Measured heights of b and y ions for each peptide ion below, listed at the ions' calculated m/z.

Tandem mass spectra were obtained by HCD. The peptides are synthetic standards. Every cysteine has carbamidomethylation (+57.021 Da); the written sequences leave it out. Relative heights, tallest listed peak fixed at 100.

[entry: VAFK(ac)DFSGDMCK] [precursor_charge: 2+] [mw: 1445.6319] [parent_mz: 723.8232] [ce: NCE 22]
|Peak m/z|Abundance|assignment|
|-----|-----|-----|
|1347.571|2|y11|
|1300.534|3|b11|
|1276.534|12|y10|
|1140.503|3|b10|
|1129.465|16|y9|
|1009.463|4|b9|
|959.360|38|y8|
|894.436|1|b8|
|844.333|13|y7|
|837.414|3|b7|
|750.382|5|b6|
|697.264|13|y6|
|674.289|15|y11++|
|638.770|100|y10++|
|610.232|10|y5|
|603.314|7|b5|
|565.236|7|y9++|
|553.211|3|y4|
|488.287|12|b4|
|438.184|5|y3|
|318.181|10|b3|
|307.143|6|y2|
|171.113|7|b2|
|147.113|3|y1|
$$$$

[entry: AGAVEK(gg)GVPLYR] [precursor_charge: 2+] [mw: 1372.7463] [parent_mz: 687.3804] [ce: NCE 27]
|Peak m/z|Abundance|assignment|
|-----|-----|-----|
|1199.642|2|b11|
|1174.658|5|y9|
|1075.589|44|y8|
|946.547|29|y7|
|826.442|36|b8|
|727.373|7|b7|
|704.409|65|y6|
|670.352|22|b6|
|651.862|4|y11++|
|647.388|8|y5|
|623.351|6|y10++|
|587.833|15|y9++|
|548.319|100|y4|
|538.298|16|y8++|
|473.777|7|y7++|
|428.214|11|b5|
|338.182|9|y2|
|299.171|11|b4|
|200.103|13|b3|
|175.119|11|y1|
|129.066|3|b2|
$$$$

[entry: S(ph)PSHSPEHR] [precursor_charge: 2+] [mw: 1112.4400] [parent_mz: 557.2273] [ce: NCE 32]
|Peak m/z|Abundance|assignment|
|-----|-----|-----|
|939.336|4|b8|
|849.396|9|y7|
|762.364|55|y6|
|625.305|60|y5|
|538.273|52|y4|
|473.728|37|y8++|
|425.202|22|y7++|
|381.686|100|y6++|
|312.178|43|y2|
|175.119|26|y1|
$$$$

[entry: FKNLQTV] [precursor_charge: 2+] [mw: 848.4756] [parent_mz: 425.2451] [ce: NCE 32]
|Peak m/z|Abundance|assignment|
|-----|-----|-----|
|732.404|6|b6|
|702.414|14|y6|
|631.356|15|b5|
|503.298|21|b4|
|390.214|37|b3|
|366.706|3|b6++|
|347.193|3|y3|
|316.182|6|b5++|
|276.171|37|b2|
|252.152|2|b4++|
|219.134|100|y2|
|118.086|70|y1|
$$$$

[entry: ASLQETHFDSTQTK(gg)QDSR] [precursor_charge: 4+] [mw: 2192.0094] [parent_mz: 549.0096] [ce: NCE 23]
|Peak m/z|Abundance|assignment|
|-----|-----|-----|
|976.481|1|y7|
|961.435|2|y15++|
|897.406|4|y14++|
|848.422|6|y6|
|832.885|3|y13++|
|782.361|2|y12++|
|747.374|5|y5|
|723.828|2|b13++|
|713.831|4|y11++|
|707.998|57|y17+++|
|678.987|100|y16+++|
|673.640|7|b17+++|
|673.305|14|b12++|
|644.629|3|b16+++|
|641.293|61|y15+++|
|640.297|3|y10++|
|598.607|17|y14+++|
|582.784|3|y9++|
|563.601|1|b14+++|
|555.592|10|y13+++|
|539.268|1|y8++|
|529.262|3|b5|
|521.910|1|y12+++|
|515.235|1|b9++|
|505.237|16|y4|
|488.744|2|y7++|
|424.715|6|y6++|
|400.219|3|b4|
|377.178|4|y3|
|374.191|3|y5++|
|272.160|2|b3|
|262.151|17|y2|
|175.119|1|y1|
|159.076|22|b2|
$$$$

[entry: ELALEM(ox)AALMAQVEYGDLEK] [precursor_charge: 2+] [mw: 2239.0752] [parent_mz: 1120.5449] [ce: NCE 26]
|Peak m/z|Abundance|assignment|
|-----|-----|-----|
|1813.835|6|y16|
|1684.792|15|y15|
|1537.757|21|y14|
|1516.739|3|b14|
|1466.720|37|y13|
|1395.682|49|y12|
|1387.696|10|b13|
|1288.628|8|b12|
|1282.598|91|y11|
|1160.569|16|b11|
|1151.558|100|y10|
|1089.532|31|b10|
|1080.521|50|y9|
|999.482|6|y18++|
|963.963|10|y17++|
|958.491|42|b9|
|952.462|38|y8|
|907.421|7|y16++|
|853.394|48|y7|
|845.407|45|b8|
|842.900|2|y15++|
|774.370|26|b7|
|724.351|41|y6|
|703.333|14|b6|
|561.288|37|y5|
|556.298|19|b5|
|504.266|9|y4|
|427.255|15|b4|
|389.239|11|y3|
|314.171|33|b3|
|276.155|11|y2|
|243.134|11|b2|
|147.113|8|y1|
$$$$

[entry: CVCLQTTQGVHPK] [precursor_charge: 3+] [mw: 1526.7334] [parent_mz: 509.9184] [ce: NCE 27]
|Peak m/z|Abundance|assignment|
|-----|-----|-----|
|1048.455|2|b9|
|995.527|6|y9|
|867.468|39|y8|
|766.421|44|y7|
|762.327|13|b6|
|684.359|8|y12++|
|665.373|86|y6|
|661.280|30|b5|
|642.795|7|b11++|
|634.824|81|y11++|
|554.809|12|y10++|
|537.314|100|y5|
|533.221|31|b4|
|480.293|7|y4|
|434.238|14|y8++|
|420.137|43|b3|
|383.714|18|y7++|
|381.224|19|y3|
|333.190|8|y6++|
|269.161|3|y5++|
|260.106|42|b2|
|244.166|51|y2|
|191.116|1|y3++|
|147.113|8|y1|
$$$$

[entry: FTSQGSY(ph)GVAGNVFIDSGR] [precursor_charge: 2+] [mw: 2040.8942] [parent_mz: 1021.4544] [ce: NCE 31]
|Peak m/z|Abundance|assignment|
|-----|-----|-----|
|1578.695|23|y15|
|1521.673|13|y14|
|1434.641|14|y13|
|1191.612|55|y12|
|1134.590|9|y11|
|1035.522|100|y10|
|964.485|74|y9|
|907.463|14|y8|
|793.420|15|y7|
|761.340|4|y14++|
|694.352|50|y6|
|547.283|24|y5|
|521.235|3|b5|
|464.214|4|b4|
|434.199|44|y4|
|319.172|42|y3|
|249.123|17|b2|
|232.140|4|y2|
|175.119|6|y1|
$$$$

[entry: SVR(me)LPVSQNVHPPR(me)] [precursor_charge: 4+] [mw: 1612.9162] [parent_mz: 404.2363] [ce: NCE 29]
|Peak m/z|Abundance|assignment|
|-----|-----|-----|
|948.501|1|y8|
|733.410|16|y6|
|666.430|7|b6|
|619.367|10|y5|
|572.815|7|y10++|
|567.361|1|b5|
|524.288|11|y9++|
|520.299|46|y4|
|509.635|3|y13+++|
|476.613|9|y12+++|
|474.754|57|y8++|
|470.309|65|b4|
|431.238|4|y7++|
|383.240|100|y3|
|382.212|3|y10+++|
|367.209|8|y6++|
|357.224|30|b3|
|333.719|2|b6++|
|310.187|2|y5++|
|286.187|8|y2|
|284.184|57|b5++|
|260.653|9|y4++|
|235.658|6|b4++|
|192.124|4|y3++|
|189.135|16|y1|
|187.108|4|b2|
|179.116|6|b3++|
$$$$

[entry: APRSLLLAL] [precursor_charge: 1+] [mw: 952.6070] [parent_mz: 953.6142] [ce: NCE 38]
|Peak m/z|Abundance|assignment|
|-----|-----|-----|
|822.520|79|b8|
|785.524|42|y7|
|751.482|63|b7|
|638.398|63|b6|
|412.230|47|b4|
|325.198|100|b3|
|169.097|32|b2|
$$$$

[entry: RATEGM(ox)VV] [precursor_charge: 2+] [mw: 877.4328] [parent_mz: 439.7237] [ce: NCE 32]
|Peak m/z|Abundance|assignment|
|-----|-----|-----|
|761.361|14|b7|
|662.293|100|b6|
|515.257|100|b5|
|458.236|7|b4|
|331.650|7|b6++|
|258.132|5|b5++|
|229.622|3|b4++|
|228.146|9|b2|
|217.155|19|y2|
|118.086|25|y1|
$$$$